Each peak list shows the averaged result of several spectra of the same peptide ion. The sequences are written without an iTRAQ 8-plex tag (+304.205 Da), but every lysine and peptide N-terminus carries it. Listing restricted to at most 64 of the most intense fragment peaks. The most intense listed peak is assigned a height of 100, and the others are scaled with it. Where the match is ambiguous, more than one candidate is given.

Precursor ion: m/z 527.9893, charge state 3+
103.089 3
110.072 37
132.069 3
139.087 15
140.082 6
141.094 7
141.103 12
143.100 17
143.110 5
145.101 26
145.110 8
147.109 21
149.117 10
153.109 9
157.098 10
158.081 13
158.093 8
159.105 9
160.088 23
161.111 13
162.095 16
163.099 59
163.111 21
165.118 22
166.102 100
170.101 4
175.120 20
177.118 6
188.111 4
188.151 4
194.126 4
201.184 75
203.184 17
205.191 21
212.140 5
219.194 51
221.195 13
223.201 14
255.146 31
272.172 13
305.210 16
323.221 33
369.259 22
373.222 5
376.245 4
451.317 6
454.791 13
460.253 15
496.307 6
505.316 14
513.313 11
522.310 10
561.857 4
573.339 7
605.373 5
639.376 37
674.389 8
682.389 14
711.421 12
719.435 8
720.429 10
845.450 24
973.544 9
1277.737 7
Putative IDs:
- KGNTISTPR (secure, 99%)
Mods: only the fixed ones
Bond coverage: 7 of 8
Species: Escherichia coli
What each peak is: 158.09 -> y1-NH3; 175.12 -> y1; 255.15 -> y2-NH3; 272.17 -> y2; 305.21 -> tag ion; 369.26 -> b1++; 373.22 -> y3; 454.79 -> b3++; 460.25 -> y4; 496.31 -> b4-H2O++; 505.32 -> b4++; 522.31 -> precursor-NH3+++; 561.86 -> b5++; 573.34 -> y5; 605.37 -> b6++; 674.39 -> y6; 845.45 -> y8

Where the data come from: Sample from Escherichia coli. The fragmentation method was HCD.